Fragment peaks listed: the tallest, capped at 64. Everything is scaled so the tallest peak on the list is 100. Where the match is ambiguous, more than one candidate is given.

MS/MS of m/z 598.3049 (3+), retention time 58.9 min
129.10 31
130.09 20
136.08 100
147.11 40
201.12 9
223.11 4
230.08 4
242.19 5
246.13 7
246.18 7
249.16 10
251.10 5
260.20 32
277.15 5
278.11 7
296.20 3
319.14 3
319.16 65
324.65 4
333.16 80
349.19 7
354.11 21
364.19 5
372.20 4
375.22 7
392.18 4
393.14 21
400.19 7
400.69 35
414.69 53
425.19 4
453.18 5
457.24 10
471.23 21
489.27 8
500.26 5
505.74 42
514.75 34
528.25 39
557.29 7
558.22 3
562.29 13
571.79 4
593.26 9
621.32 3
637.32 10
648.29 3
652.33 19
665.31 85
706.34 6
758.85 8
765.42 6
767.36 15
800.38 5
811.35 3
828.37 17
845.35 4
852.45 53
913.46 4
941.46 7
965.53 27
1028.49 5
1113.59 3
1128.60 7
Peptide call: NREQHYISIYNDLK
Chance of being right: 0.99
Mods: none; Chemical formula: C79H121N23O25; Monoisotopic mass: 1791.8904 Da; Precursor mass error: +1.4 ppm; Intensity explained: 80%; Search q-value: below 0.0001; Source protein: Lysosomal-trafficking regulator (LOC113497450, A0A7E5VWT8); Precursor neutral mass: 1791.893 Da
Fragment ions:
* 136.08 = imm. Y
* 665.31 = b5
* 333.16 = b5²⁺
* 414.69 = b6²⁺
* 852.45 = y7
* 505.74 = b8-H2O²⁺
* 147.11 = y1
* 528.25 = b4
* 514.75 = b8²⁺
* 260.20 = y2
* 129.10 = y1-H2O
* 965.53 = y8
* 471.23 = b7²⁺
* 393.14 = YND internal
* 130.09 = y1-NH3
* 652.33 = y5
* 828.37 = b6
* 767.36 = b12²⁺
* 562.29 = b9-H2O²⁺
* 637.32 = a5
* 249.16 = YI-CO internal
* 201.12 = IS internal
* 489.27 = y4
* 758.85 = b12-NH3²⁺
* 941.46 = b7
* 400.19 = b3
* 278.11 = YN internal
* 375.22 = y3
* 1128.60 = y9
* 765.42 = y6
* 500.26 = a4
* 364.19 = YIS internal
* 800.38 = a6
* 1028.49 = b8
* 242.19 = y2-H2O
* 277.15 = YI internal
* 230.08 = ND internal
* 913.46 = a7
* 372.20 = a3
* 324.65 = b5-NH3²⁺
* 811.35 = b6-NH3
* 648.29 = b5-NH3

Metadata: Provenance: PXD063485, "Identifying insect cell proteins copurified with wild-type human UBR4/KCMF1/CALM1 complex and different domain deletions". The analysed material came from Trichoplusia ni. Cleaved with trypsin. MS/MS on Orbitrap Exploris 480, fragmentation by HCD.